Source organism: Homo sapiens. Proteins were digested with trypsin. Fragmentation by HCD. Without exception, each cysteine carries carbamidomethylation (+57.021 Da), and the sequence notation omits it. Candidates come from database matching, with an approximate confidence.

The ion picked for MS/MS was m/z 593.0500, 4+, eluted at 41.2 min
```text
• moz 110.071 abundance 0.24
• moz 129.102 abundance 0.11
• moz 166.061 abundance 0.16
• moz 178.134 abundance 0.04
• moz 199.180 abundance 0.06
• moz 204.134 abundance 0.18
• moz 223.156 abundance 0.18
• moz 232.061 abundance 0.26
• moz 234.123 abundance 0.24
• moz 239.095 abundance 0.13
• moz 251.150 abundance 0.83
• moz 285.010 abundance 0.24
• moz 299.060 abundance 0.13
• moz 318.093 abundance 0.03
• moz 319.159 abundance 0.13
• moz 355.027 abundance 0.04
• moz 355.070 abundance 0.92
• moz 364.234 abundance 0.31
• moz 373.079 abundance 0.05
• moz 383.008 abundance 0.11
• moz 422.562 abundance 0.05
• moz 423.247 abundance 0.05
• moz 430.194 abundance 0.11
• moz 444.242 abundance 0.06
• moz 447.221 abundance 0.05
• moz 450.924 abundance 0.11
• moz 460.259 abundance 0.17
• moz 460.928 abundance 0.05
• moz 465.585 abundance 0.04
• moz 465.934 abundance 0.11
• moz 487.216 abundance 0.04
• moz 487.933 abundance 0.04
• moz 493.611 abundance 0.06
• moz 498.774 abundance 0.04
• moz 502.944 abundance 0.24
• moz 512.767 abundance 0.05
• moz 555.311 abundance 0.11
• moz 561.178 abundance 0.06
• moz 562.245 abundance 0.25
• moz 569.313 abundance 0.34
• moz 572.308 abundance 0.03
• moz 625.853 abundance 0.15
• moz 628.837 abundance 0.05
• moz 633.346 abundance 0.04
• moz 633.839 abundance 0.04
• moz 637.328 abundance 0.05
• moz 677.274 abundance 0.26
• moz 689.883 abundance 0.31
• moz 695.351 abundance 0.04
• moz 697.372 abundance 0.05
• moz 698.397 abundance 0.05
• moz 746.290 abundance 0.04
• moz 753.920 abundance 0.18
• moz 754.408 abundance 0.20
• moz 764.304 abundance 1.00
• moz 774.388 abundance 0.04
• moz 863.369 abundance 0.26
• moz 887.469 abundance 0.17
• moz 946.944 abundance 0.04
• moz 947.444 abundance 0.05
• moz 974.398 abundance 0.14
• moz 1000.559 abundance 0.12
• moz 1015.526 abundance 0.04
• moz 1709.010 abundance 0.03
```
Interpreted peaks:
* 204.13 = y2
* 319.16 = y3
* 447.22 = y4
* 562.25 = y5
* 677.27 = y6
* 764.30 = y7
* 863.37 = y8
* 946.94 = y17(2+)
* 251.15 = b2
* 364.23 = b3
* 887.47 = b8
* 444.24 = b8(2+)
* 1000.56 = b9
* 569.31 = b10(2+)
* 625.85 = b11(2+)
* 689.88 = b12(2+)
* 460.26 = b12(3+)
* 753.92 = b13(2+)
* 502.94 = b13(3+)
* 129.10 = y1-H2O
* 430.19 = y4-NH3
* 746.29 = y7-H2O
* 974.40 = y9-NH3
* 487.22 = y9-H2O(2+)
* 223.16 = a2
* 318.09 = int. SDD
* 110.07 = Imm-H
* 947.44 = y17(2+) iso1
Candidates, best first:
#1 LHILN[Deamidated]GTHIHIQQVSDDQDGK | near certain
Modified residues: deamidation on N5; Molecular formula: C101H161N31O35; Error: -2.6 ppm; Explained intensity: 61%; Protein: Acid phosphatase type 7 (ACP7, Q6ZNF0); Location: 400-420; Neutral mass: 2368.171 Da